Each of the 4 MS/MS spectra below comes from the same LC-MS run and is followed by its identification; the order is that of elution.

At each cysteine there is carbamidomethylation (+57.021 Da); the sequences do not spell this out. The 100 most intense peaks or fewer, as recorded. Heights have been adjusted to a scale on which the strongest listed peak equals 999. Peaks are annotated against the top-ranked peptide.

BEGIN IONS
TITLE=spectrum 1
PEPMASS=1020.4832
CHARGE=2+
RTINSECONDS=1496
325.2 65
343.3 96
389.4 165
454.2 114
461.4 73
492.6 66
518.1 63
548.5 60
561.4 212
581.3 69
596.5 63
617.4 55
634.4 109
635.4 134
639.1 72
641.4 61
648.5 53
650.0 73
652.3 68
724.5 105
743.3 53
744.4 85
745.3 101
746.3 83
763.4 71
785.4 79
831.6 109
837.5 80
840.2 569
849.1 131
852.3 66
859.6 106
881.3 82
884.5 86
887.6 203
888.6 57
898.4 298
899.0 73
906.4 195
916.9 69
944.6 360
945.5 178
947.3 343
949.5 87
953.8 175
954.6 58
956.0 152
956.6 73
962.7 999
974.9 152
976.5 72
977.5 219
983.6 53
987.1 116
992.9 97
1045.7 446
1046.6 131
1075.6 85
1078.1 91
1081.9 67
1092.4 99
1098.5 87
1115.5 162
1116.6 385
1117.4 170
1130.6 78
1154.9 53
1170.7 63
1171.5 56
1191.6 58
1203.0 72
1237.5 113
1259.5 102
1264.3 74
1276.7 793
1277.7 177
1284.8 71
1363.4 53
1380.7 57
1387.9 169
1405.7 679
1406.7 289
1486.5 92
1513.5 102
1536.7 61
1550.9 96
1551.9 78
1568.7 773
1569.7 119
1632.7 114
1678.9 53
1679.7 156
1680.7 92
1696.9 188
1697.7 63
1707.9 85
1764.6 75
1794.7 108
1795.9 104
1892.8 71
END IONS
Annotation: 389.4 y4; 561.4 y6; 724.5 y7; 887.6 y8; 944.6 y9; 1045.7 y10; 1116.6 y11; 1276.7 y12; 639.1 y12^2+; 1405.7 y13; 1568.7 y14; 1696.9 y15; 849.1 y15^2+; 1795.9 y16; 898.4 y16^2+; 962.7 y17^2+; 343.3 b3; 634.4 b5; 763.4 b6; 1707.9 b15; 1892.8 b17; 947.3 b17^2+; 1678.9 y15-H2O; 840.2 y15-H2O^2+; 325.2 b3-H2O; 454.2 b4-NH3; 617.4 b5-NH3; 906.4 b7-NH3; 976.5 b8-H2O; 977.5 b8-NH3; 1632.7 b14-H2O; 1679.7 y15-NH3 or a15; 888.6 y8 iso1; 945.5 y9 iso1; 1046.6 y10 iso1; 1277.7 y12 iso1; 1406.7 y13 iso1; 1569.7 y14 iso1; 1697.7 y15 iso1
ID: DKVQYECATGYYTAGGKK picked at isotope +1 (confidence 0.99)
Source protein: Coagulation factor XIII B chain (F13B, P05160)
Residues: 174-191

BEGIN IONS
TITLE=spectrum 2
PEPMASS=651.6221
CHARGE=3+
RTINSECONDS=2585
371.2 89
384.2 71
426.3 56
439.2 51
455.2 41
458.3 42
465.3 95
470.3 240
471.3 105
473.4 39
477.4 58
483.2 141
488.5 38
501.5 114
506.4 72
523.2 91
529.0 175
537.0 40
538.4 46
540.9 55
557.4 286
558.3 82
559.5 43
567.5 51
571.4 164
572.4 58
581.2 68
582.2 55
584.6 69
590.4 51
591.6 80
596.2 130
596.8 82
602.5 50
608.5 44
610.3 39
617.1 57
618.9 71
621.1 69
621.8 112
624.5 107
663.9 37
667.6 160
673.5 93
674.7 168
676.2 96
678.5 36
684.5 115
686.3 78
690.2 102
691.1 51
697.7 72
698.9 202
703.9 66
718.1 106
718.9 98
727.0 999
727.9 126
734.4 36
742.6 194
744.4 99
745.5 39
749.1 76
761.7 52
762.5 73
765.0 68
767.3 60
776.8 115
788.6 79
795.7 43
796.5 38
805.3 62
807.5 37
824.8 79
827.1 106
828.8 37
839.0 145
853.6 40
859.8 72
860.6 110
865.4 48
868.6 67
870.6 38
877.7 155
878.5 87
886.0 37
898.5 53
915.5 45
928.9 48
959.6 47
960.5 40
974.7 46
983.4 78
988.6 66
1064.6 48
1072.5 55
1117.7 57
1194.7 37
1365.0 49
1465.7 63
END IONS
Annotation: 470.3 y4; 557.4 y5; 915.5 y8; 458.3 y8^2+; 523.2 y9^2+; 596.2 y10^2+; 676.2 y11^2+; 727.0 y12^2+; 776.8 y13^2+; 827.1 y14^2+; 877.7 y15^2+; 501.5 b5; 602.5 b6; 762.5 b7; 698.9 b12^2+; 742.6 b13^2+; 718.1 y12-H2O^2+; 384.2 b4-H2O; 483.2 b5-H2O; 744.4 b7-H2O; 690.2 b12-H2O^2+; 471.3 y4 iso1; 558.3 y5 iso1
ID: AQTTVTCM(ox)EN(deam)GWSPTPR (confidence 0.95)
Source protein: Complement factor H (CFH, P08603)
Residues: 425-441

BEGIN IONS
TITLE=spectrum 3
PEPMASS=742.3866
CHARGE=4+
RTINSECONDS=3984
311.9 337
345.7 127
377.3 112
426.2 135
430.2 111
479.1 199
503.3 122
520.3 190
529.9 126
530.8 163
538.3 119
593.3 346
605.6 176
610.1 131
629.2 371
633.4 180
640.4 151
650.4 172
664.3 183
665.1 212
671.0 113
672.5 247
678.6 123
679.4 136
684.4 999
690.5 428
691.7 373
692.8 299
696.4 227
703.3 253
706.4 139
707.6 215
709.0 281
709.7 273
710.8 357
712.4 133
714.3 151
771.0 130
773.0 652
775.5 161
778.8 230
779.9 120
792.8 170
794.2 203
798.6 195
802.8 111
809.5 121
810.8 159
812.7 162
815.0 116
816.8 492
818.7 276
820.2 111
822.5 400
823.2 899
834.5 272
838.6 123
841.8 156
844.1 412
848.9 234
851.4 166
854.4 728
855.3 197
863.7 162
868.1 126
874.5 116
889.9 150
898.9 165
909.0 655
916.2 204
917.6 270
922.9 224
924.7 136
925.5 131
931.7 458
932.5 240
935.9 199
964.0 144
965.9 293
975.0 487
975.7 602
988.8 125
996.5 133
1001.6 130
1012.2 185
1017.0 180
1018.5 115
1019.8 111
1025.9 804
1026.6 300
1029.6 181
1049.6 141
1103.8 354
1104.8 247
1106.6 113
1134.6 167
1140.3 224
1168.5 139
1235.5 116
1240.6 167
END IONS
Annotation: 593.3 y5; 690.5 y6; 1029.6 y9; 629.2 y11^2+; 794.2 y14^2+; 822.5 y15^2+; 931.7 y16^2+; 975.0 y17^2+; 1025.9 y18^2+; 684.4 y18^3+; 1103.8 y20^2+; 816.8 y22^3+; 854.4 y23^3+; 520.3 b4; 633.4 b5; 917.6 b8; 818.7 y7 or b7
ID: DKYILQGVTSW(diox)GLGCARPNKPGVYVR (confidence 0.90)
Source protein: Plasminogen (PLG, P00747)
Residues: 770-795

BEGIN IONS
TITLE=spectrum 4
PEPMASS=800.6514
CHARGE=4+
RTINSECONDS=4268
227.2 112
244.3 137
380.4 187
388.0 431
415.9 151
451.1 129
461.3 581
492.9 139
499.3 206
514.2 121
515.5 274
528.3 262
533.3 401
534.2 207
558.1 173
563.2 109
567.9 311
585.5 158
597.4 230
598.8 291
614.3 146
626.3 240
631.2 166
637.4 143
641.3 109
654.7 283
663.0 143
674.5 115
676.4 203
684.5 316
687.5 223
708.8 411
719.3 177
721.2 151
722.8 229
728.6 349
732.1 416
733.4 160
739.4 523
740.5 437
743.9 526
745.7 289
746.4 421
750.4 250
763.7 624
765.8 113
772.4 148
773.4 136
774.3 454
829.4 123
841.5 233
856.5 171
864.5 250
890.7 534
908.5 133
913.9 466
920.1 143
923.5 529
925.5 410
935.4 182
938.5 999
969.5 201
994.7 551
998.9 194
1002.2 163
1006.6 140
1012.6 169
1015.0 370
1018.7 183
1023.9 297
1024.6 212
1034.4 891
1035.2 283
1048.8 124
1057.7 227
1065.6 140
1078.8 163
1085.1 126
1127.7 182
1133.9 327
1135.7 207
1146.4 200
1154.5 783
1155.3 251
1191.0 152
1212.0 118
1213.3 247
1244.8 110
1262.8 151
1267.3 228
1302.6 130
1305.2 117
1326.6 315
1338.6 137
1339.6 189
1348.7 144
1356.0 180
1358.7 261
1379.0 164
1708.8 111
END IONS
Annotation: 461.3 y4; 774.3 y7; 388.0 y7^2+; 739.4 y13^2+; 864.5 y15^2+; 994.7 y17^2+; 1154.5 y20^2+; 1212.0 y21^2+; 514.2 b4; 1065.6 b9; 533.3 b9^2+; 1034.4 b17^2+; 913.9 b23^3+; 1358.7 y12-H2O; 597.4 b5-H2O; 750.4 a6; 1018.7 b26^3+ or y9-H2O
ID: RM(ox)PITYDN(deam)GFLFIHTDKPVYTPDQSVK (confidence 0.98)
Source protein: Complement C5 (C5, P01031)
Residues: 116-142

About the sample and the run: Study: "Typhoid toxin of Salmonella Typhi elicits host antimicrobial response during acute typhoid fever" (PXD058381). Species: Homo sapiens. Plasma immunodepleted of 14 abundant proteins (MARS-14), acetone precipitated, S-Trap trypsin digestion; nanoLC (125 min gradient, C18) on Orbitrap Elite, label-free quantification with MaxQuant. The sample: material: blood plasma, immunodepleted of 14 abundant proteins. Digestion of the proteins employed trypsin. Instrument: LTQ Orbitrap Elite (fragmentation by CID). Fragment tolerance: 0.5 m/z.